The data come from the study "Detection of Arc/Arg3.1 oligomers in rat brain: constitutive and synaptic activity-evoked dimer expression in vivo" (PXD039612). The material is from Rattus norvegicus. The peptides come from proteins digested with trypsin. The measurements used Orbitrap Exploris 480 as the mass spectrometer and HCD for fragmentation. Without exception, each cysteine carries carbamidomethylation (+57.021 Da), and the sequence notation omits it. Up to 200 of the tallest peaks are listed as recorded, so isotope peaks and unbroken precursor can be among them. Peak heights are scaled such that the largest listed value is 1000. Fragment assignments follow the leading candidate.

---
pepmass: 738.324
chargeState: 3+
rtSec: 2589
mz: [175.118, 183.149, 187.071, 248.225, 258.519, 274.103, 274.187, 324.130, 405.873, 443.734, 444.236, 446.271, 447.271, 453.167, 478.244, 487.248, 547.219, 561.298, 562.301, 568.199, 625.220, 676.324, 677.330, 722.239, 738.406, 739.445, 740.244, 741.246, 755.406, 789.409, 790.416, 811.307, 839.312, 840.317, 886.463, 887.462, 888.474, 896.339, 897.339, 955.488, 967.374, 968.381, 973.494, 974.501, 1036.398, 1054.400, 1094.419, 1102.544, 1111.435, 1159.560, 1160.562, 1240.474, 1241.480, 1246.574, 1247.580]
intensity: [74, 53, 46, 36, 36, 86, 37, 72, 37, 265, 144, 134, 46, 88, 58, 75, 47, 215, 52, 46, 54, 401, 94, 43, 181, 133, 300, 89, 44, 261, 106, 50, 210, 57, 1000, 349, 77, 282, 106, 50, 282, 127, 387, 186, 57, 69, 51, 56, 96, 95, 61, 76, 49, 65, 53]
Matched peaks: 175.118 = y1 +R, 274.187 = y2 +V, 446.271 = y4 +TA, 561.298 = y5 +D, 676.324 = y6 +D, 789.409 = y7 +L, 886.463 = y8 +P, 443.734 = y8^2, 973.494 = y9 +S, 487.248 = y9^2, 1102.544 = y10 +E, 1159.560 = y11 +G, 1246.574 = y12 +S, 187.071 = b2 +DA, 324.130 = b3 +H, 453.167 = b4 +E, 568.199 = b5 +N[Deamidated], 625.220 = b6 +G, 740.244 = b7 +D, 839.312 = b8 +V, 896.339 = b9 +G, 967.374 = b10 +A, 1054.400 = b11 +S, 1111.435 = b12 +G, 1240.474 = b13 +E, 955.488 = y9-H2O, 478.244 = y9-H2O^2, 722.239 = b7-H2O, 1036.398 = b11-H2O, 547.219 = b12-H2O^2, 274.103 = int. SGE, 444.236 = y8^2 iso1, 447.271 = y4 iso1, 562.301 = y5 iso1, 677.330 = y6 iso1, 741.246 = b7 iso1, 790.416 = y7 iso1, 840.317 = b8 iso1, 887.462 = y8 iso1, 897.339 = b9 iso1, 968.381 = b10 iso1, 974.501 = y9 iso1, 1160.562 = y11 iso1, 1241.480 = b13 iso1, 1247.580 = y12 iso1
Ranking:
1. DAHEN[Deamidated]GDVGASGESPLDDTAVR: confident, 98%
Theoretical neutral mass: 2211.9516 Da | Bond coverage: 19 of 21 | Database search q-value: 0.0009 | Protein: Golgi-associated PDZ and coiled-coil motif-containing protein (Gopc, A0A8I5ZTW6) | Location: 429-450 | Precursor neutral mass: 2211.950 Da | Residues whose order the peaks leave open: D1-A2, T19-A20